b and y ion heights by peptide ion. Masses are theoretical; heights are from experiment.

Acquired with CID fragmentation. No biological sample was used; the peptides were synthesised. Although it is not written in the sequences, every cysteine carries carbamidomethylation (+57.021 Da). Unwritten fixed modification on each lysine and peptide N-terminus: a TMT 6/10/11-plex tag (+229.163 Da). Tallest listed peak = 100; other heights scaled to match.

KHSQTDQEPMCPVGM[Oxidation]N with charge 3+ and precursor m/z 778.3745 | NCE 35
280.096	1	y2
337.118	6	y3
470.292	2	b4 2+
520.816	1	b5 2+
533.239	26	y5
578.330	9	b6 2+
587.428	1	b1
642.359	10	b7 2+
693.269	16	y6
706.880	83	b8 2+
724.487	2	b2
755.407	4	b9 2+
820.927	52	b10 2+
900.942	78	b11 2+
921.363	19	y8
949.469	2	b12 2+
999.003	100	b13 2+
1027.514	21	b14 2+
1050.405	1	y9
1101.031	4	b15 2+
1155.652	3	b6
1178.464	2	y10
1412.753	2	b8

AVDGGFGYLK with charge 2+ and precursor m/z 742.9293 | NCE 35
301.207	14	b1
376.276	10	y1
400.276	14	b2
489.360	6	y2
515.303	90	b3
572.324	2	b4
592.829	1	y9 2+
629.346	2	b5
652.423	3	y3
709.445	8	y4
776.414	3	b6
833.435	2	b7
856.513	3	y5
913.534	4	y6
970.556	100	y7
996.499	4	b8
1085.583	21	y8
1109.583	4	b9
1184.651	5	y9

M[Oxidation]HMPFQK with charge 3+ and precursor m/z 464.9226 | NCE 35
257.636	5	b2 2+
323.156	25	b3 2+
326.205	4	y3 2+
371.683	4	b4 2+
374.731	100	y4 2+
376.276	25	y1
377.206	5	b1
440.252	20	y5 2+
445.217	30	b5 2+
504.334	45	y2
508.781	4	y6 2+
509.246	12	b6 2+
514.265	25	b2
645.305	43	b3
651.403	9	y3
748.456	25	y4

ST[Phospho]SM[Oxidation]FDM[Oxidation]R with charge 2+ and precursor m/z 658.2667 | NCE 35
317.202	2	b1
322.154	78	y2
437.181	3	y3
498.216	32	b2
584.250	6	y4
585.248	9	b3
731.285	4	y5
732.284	7	b4
818.317	70	y6
879.352	8	b5
994.379	100	b6
1141.414	2	b7